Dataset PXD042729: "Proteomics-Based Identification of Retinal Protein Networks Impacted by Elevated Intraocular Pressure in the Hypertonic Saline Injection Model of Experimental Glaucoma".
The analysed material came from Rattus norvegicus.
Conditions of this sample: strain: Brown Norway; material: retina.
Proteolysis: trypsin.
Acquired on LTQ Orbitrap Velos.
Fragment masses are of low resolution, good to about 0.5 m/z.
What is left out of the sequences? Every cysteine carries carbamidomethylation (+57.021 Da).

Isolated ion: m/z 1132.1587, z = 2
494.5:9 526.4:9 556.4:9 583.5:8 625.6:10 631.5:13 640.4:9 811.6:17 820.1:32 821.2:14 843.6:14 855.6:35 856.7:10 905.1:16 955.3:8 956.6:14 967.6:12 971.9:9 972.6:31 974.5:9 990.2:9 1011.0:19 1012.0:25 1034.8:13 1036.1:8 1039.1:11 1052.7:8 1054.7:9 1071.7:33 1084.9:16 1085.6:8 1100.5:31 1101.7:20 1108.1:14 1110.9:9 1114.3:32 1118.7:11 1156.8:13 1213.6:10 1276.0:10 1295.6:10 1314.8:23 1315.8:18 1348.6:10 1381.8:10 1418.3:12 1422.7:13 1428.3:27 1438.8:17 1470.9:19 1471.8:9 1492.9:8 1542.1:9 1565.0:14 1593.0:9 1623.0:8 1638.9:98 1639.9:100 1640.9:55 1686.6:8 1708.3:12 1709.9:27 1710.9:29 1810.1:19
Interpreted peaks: y7 = 843.6 | y8 +E = 972.6 | y9 +K = 1100.5 | y10 +L = 1213.6 | y11 +T = 1314.8 | y13 +GV = 1470.9 | y14 +A = 1542.1 | y15 +P = 1638.9 | y15++ = 820.1 | y16 +A = 1709.9 | y16++ = 855.6 | y17++ +V = 905.1 | b6 = 625.6 | y5-H2O = 640.4 | a5 = 526.4 | y11 M+1 = 1315.8 | y13 M+1 = 1471.8 | y15 M+1 = 1639.9 | y16 M+1 = 1710.9
Leading candidate: IELVVAPAGVTLKEANEILQR
Estimated confidence: high, 99%
Formula: C101H175N27O31
Monoisotopic mass: 2262.2947 Da
Species: Rattus norvegicus